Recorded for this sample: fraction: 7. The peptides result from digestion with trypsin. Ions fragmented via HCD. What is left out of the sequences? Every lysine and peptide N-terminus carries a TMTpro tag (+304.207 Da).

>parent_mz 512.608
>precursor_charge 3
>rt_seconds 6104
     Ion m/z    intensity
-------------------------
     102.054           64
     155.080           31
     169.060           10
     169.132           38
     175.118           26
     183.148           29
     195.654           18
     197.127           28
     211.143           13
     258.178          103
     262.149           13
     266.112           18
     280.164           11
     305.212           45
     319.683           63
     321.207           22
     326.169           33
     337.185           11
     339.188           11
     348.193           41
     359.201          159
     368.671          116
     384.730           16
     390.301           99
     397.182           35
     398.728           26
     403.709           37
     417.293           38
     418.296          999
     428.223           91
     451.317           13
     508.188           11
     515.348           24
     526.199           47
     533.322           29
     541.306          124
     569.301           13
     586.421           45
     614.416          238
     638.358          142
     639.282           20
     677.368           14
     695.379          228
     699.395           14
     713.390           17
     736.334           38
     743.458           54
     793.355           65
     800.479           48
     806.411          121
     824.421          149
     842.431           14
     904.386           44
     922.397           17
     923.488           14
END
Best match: IPVEGPLS[Phospho]PSR
Conf.: confident, 99%
Molecular formula: C59[13C]7H112N15[15N]2O22P; Monoisotopic mass: 1534.8081 Da; Intensity explained: 85%; Bond coverage: 10 of 10; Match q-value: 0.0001; Residues the ladder does not order: none
Assigned peaks: 175.118: y1; 262.149: y2; 359.201: y3; 526.199: y4; 639.282: y5; 736.334: y6; 368.671: y6 2+; 793.355: y7; 397.182: y7 2+; 922.397: y8; 418.296: b1; 515.348: b2; 614.416: b3; 743.458: b4; 800.479: b5; 428.223: y4-H3PO4; 508.188: y4-H2O; 541.306: y5-H3PO4; 638.358: y6-H3PO4; 319.683: y6-H3PO4 2+; 695.379: y7-H3PO4; 348.193: y7-H3PO4 2+; 824.421: y8-H3PO4; 904.386: y8-H2O; 923.488: y9-H3PO4; 390.301: a1; 586.421: a3; 155.080: int GP; 169.132: int PV-CO; 183.148: int PL-CO; 197.127: int PV; 211.143: int PL; 326.169: int PVE; 102.054: Imm-E; 305.212: intact tag